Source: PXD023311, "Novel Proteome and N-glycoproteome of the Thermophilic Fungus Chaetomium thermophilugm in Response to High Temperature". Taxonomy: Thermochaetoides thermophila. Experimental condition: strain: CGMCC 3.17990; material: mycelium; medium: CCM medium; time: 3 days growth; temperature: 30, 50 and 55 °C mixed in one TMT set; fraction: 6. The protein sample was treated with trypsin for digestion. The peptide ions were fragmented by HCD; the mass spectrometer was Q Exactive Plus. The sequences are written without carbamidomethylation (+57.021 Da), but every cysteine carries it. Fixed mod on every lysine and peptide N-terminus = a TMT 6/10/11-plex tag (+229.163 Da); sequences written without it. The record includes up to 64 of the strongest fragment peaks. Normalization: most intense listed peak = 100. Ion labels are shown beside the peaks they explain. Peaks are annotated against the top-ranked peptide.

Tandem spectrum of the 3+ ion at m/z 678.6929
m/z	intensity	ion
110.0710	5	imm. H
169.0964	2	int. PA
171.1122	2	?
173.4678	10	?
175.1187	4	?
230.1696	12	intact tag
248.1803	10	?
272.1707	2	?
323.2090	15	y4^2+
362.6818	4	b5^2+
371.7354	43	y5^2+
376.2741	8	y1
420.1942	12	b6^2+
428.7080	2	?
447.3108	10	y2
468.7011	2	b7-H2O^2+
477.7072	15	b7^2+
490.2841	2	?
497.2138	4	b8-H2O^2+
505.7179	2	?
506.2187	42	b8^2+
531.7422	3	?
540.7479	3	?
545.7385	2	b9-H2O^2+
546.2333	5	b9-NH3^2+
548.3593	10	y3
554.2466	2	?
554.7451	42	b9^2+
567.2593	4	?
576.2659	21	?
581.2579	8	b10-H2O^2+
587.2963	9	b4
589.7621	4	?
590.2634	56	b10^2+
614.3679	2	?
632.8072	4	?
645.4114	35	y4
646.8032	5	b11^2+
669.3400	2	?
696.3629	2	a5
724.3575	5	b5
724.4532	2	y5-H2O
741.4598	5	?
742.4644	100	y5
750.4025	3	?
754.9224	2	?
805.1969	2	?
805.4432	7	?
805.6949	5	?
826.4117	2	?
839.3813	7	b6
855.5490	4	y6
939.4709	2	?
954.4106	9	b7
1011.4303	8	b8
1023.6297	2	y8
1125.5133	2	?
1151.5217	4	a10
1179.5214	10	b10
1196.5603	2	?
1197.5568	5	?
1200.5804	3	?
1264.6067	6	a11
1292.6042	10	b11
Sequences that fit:
1. DGANHDDGPALPPTAK (confidence 0.99)
PTMs: only the fixed ones | Formula: C82[13C]8H142N22[15N]2O29 | Matched intensity: 81% | Bond coverage: 12 of 15 | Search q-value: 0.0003 | Protein match: General negative regulator of transcription subunit 4 (CTHT_0043390, G0S8U0) | Protein's organism: Chaetomium thermophilum | Order not shown by the fragments: D1-N4